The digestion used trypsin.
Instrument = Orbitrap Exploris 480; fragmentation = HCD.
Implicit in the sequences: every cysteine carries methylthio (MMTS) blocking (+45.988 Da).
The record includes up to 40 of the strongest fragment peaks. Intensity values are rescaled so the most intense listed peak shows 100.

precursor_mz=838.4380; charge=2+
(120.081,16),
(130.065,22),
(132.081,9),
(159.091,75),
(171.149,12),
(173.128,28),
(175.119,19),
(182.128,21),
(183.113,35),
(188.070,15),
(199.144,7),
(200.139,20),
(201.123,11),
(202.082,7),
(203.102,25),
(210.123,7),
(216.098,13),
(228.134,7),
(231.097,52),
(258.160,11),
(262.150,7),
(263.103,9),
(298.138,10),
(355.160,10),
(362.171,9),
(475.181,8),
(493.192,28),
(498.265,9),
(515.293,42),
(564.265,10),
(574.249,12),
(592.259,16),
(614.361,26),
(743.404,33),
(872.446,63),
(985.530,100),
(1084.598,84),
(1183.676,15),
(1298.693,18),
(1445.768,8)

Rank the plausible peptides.
1. TEFDVVLEEVPTAAR (confidence 90%)

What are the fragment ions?
y1 = 175.119, y5 = 515.293, y6 = 614.361, y7 = 743.404, y8 = 872.446, y9 = 985.530, y10 = 1084.598, y11 = 1183.676, y12 = 1298.693, y13 = 1445.768, b2 = 231.097, b4 = 493.192, b5 = 592.259, y5-NH3 = 498.265, b4-H2O = 475.181, b5-H2O = 574.249, a2 = 203.102, a5 = 564.265, internal VV-CO = 171.149, internal VV = 199.144, internal FD = 263.103, internal FDV = 362.171, immonium F = 120.081

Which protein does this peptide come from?
Ribosomal protein L7/L12 C-terminal domain-containing protein (AXG93_1217s1330, A0A176VU76), residues 124 to 138 (shared; other genes: 1).

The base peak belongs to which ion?
The peak at m/z 985.530 belongs to y9, i.e. the last 9 residues (LEEVPTAAR), charge 1+.